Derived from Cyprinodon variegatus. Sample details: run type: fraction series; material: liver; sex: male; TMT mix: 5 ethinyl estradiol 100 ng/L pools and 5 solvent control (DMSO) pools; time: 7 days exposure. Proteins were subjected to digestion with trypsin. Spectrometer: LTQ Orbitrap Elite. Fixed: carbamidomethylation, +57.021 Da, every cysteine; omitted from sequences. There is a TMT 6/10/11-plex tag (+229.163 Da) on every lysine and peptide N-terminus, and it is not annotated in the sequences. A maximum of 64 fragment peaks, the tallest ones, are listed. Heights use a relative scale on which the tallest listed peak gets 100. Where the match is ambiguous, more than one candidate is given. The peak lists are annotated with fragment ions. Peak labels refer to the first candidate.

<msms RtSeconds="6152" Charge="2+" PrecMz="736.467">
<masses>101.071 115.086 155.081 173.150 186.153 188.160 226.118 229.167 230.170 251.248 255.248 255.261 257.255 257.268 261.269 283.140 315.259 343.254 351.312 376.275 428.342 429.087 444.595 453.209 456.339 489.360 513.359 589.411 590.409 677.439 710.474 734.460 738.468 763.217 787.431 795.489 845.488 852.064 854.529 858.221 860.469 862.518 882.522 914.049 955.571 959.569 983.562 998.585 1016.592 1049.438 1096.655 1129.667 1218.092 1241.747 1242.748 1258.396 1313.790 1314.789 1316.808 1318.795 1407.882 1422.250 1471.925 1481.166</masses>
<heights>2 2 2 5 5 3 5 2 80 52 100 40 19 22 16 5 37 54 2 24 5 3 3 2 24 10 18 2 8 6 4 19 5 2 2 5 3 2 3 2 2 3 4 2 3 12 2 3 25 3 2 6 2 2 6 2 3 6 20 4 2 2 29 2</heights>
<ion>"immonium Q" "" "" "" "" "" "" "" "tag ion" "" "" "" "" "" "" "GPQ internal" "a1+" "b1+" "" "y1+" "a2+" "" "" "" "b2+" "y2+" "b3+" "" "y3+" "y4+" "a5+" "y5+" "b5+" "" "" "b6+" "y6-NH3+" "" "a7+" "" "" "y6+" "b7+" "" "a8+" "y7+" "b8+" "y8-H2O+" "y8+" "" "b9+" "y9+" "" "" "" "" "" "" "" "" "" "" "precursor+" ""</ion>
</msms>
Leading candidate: LLGPQGSTIK
Est. probability: 0.99
Chemical formula: C61[13C]8H120N14[15N]2O18; Explained intensity: 53%; Bond coverage: 9 of 9; Protein match: KH domain-containing, RNA-binding, signal transduction-associated protein 1 (A0A3Q2FUE2); Location: 80-89; Taxon: Cyprinodon variegatus; Precursor neutral mass: 1470.919 Da